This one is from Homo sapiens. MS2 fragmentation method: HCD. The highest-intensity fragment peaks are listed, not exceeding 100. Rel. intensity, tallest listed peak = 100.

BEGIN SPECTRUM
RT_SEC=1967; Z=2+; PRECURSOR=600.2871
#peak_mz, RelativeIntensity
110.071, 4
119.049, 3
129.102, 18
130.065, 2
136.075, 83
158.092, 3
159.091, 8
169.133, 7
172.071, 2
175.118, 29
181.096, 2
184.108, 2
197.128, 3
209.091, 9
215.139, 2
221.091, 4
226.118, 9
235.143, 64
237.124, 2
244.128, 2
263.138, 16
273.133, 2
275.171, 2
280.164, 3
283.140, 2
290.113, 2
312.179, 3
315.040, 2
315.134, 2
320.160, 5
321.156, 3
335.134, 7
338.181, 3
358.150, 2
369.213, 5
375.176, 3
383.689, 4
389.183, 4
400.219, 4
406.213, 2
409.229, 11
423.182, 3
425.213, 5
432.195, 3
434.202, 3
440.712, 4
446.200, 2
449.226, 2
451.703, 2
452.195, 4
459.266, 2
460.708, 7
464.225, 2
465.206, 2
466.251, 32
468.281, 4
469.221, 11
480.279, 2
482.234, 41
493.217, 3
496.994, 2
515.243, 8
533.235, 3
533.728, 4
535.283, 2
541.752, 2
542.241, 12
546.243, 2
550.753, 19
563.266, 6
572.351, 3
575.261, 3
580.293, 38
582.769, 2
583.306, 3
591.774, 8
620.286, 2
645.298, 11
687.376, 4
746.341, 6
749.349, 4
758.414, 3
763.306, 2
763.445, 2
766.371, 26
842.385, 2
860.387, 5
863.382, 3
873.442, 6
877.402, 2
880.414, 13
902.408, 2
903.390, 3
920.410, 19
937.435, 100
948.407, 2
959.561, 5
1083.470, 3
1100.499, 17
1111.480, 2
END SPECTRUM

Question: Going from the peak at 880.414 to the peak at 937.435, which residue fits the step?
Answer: A difference of 57.021 is observed; it matches glycine (G), residue mass 57.021.

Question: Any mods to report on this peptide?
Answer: None.

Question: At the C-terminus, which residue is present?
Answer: Residue: arginine (R).

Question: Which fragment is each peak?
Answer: 175.12 = y1 | 312.18 = y2 | 409.23 = y3 | 466.25 = y4 | 580.29 = y5 | 766.37 = y6 | 383.69 = y6++ | 880.41 = y7 | 440.71 = y7++ | 937.44 = y8 | 469.22 = y8++ | 1100.50 = y9 | 550.75 = y9++ | 263.14 = b2 | 320.16 = b3 | 434.20 = b4 | 620.29 = b5 | 158.09 = y1-NH3 | 449.23 = y4-NH3 | 563.27 = y5-NH3 | 749.35 = y6-NH3 | 375.18 = y6-NH3++ | 863.38 = y7-NH3 | 432.20 = y7-NH3++ | 920.41 = y8-NH3 | 460.71 = y8-NH3++ | 1083.47 = y9-NH3 | 542.24 = y9-NH3++ | 235.14 = a2 | 591.77 = parent-NH3++ | 172.07 = int(GN) | 221.09 = int(YG) | 335.13 = int(YGN) | 358.15 = int(GNW) | 110.07 = H immonium | 136.08 = Y immonium | 159.09 = W immonium

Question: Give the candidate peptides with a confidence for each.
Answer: VYGNWNGPHR, 0.99

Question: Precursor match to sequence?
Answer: Calculated m/z: 600.2889; error: -3.0 ppm.